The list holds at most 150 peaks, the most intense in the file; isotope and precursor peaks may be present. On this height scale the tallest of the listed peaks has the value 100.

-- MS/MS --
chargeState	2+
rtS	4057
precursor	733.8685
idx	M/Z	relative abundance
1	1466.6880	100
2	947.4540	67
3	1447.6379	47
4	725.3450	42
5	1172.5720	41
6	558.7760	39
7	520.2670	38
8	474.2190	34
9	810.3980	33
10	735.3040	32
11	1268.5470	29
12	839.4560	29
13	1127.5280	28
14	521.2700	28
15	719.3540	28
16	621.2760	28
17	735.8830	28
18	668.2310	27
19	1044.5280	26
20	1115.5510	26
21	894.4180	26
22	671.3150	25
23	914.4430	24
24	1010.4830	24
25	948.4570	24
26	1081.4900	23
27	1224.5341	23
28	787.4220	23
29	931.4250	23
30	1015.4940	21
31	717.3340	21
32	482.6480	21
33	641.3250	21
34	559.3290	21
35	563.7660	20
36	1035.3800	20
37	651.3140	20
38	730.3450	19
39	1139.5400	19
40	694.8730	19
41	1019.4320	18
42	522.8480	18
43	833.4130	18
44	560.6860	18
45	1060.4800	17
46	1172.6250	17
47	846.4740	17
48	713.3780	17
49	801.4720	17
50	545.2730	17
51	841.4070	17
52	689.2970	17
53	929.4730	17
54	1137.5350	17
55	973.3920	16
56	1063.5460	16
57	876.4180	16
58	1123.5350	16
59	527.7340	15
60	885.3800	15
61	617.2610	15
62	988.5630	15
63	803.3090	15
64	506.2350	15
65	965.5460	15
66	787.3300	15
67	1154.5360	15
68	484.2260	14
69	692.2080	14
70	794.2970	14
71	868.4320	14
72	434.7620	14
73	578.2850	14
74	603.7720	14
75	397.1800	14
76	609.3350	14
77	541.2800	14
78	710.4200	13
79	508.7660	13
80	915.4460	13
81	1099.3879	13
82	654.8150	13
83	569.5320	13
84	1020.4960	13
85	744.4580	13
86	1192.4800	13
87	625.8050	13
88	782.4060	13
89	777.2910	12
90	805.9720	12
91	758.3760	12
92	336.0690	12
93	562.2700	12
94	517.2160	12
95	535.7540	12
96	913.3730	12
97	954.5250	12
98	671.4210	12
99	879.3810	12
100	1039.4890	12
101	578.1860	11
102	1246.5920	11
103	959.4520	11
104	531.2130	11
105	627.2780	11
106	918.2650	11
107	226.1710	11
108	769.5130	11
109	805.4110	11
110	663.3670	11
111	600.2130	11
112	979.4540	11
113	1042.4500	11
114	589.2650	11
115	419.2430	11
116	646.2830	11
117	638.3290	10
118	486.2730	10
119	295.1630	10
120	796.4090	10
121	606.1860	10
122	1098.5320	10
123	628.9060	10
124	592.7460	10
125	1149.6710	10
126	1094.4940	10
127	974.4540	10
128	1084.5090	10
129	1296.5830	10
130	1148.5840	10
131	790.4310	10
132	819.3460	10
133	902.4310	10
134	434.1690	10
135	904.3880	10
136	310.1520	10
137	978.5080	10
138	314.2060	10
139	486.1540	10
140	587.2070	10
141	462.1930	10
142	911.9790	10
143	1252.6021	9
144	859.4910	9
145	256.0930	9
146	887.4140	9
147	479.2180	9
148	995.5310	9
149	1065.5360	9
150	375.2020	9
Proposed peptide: VITNQYNNPAGLY, probability 55%; alternatively other, probability 45%
Precursor neutral mass: 1465.722 Da
Annotation: 295.1630 (y2); 314.2060 (b3); 520.2670 (y5); 725.3450 (prec-NH3²⁺); 833.4130 (b7); 894.4180 (y8-NH3); 947.4540 (b8); 948.4570 (b8 iso1); 1039.4890 (y9); 1044.5280 (b9); 1098.5320 (b10-NH3); 1115.5510 (b10); 1154.5360 (b11-H2O); 1172.5720 (b11)

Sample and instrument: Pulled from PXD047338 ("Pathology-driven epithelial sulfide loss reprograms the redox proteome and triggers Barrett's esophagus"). Taxon: Homo sapiens. Experimental condition: material: esophageal biopsy. The enzyme used for digestion was trypsin. Mass spectrometer used: timsTOF Pro 2.